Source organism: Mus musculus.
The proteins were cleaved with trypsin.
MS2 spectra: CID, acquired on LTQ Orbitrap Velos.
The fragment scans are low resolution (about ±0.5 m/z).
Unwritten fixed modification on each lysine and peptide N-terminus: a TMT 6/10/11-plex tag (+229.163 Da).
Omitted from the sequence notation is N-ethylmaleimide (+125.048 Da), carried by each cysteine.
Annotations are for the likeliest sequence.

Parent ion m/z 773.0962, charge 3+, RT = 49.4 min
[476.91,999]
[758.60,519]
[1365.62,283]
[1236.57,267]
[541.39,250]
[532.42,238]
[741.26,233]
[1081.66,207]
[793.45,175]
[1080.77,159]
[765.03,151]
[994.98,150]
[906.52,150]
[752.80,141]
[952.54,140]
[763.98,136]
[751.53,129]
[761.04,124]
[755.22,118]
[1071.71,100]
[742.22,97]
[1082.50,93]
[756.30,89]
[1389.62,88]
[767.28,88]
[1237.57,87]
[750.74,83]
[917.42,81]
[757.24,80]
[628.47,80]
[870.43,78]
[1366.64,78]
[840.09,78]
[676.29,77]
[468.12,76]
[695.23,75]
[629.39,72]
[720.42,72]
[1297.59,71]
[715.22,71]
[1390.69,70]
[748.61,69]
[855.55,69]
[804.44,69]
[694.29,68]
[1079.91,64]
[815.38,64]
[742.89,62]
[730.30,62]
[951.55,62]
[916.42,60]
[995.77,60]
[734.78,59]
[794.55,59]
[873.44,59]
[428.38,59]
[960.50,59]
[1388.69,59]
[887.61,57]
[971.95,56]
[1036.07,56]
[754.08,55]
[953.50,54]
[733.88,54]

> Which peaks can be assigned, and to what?
532.42 y2 +KR | 758.60 y4 +PE | 855.55 y5 +P | 428.38 y5^2+ | 952.54 y6 +P | 476.91 y6^2+ | 1081.66 y7 +E | 541.39 y7^2+ | 951.55 y15^2+ | 994.98 y16^2+ +S | 694.29 b4 | 793.45 b5 +V | 906.52 b6 +L | 1236.57 b10 | 1365.62 b11 +E | 676.29 b4-18 | 767.28 parent-18^3+ | 794.55 b5 M+1 | 953.50 y6 M+1 | 1082.50 y7 M+1 | 1237.57 b10 M+1 | 1366.64 b11 M+1

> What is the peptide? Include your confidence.
VSMFVLGTGDEPPPEKR (prob. 99%)

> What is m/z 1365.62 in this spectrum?
m/z 1365.62 = b11; the first 11 residues (VSMFVLGTGDE), charge 1+.